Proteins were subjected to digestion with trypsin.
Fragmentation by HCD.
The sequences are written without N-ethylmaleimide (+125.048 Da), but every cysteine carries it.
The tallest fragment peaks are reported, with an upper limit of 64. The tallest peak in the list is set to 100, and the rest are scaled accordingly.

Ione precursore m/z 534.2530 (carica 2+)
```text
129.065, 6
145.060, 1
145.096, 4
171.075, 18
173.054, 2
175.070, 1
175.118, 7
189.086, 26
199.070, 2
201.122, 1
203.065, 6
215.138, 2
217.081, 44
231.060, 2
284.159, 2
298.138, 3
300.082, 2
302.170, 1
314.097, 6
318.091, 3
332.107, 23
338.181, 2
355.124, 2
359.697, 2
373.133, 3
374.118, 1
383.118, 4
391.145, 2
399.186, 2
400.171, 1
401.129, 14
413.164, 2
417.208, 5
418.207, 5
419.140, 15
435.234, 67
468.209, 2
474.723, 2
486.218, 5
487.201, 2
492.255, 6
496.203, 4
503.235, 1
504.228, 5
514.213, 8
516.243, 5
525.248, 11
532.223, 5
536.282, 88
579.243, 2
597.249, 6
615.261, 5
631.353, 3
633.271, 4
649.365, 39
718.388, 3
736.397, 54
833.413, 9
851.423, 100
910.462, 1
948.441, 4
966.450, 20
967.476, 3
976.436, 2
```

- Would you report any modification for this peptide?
  The answer is no.

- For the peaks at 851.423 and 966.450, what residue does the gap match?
  That is a gap of 115.027, so it matches aspartate (D) (residue mass 115.027).

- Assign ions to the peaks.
  175.118  y1
338.181  y2
435.234  y3
536.282  y4
649.365  y5
736.397  y6
851.423  y7
966.450  y8
217.081  b2
332.107  b3
419.140  b4
532.223  b5
633.271  b6
418.207  y3-NH3
631.353  y5-H2O
718.388  y6-H2O
359.697  y6-H2O 2+
833.413  y7-H2O
417.208  y7-H2O 2+
948.441  y8-H2O
474.723  y8-H2O 2+
199.070  b2-H2O
314.097  b3-H2O
401.129  b4-H2O
514.213  b5-H2O
615.261  b6-H2O
189.086  a2
391.145  a4
504.228  a5
525.248  prec-H2O 2+
175.070  int. DS-CO
201.122  int. SL
203.065  int. DS
215.138  int. LT
231.060  int. DD
284.159  int. SLT-H2O
300.082  int. DDS-H2O
302.170  int. SLT
318.091  int. DDS

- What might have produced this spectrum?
  TDDSLTPYR
Confidence: almost certain

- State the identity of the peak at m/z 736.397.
  m/z 736.397 = y6; the last 6 residues (SLTPYR), charge 1+.

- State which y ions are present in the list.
  y1, y2, y3, y4, y5, y6, y7 and y8.

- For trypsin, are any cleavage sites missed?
  The peptide contains none.

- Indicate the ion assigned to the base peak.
  At m/z 851.423: y7, corresponding to the last 7 residues (DSLTPYR), charge 1+.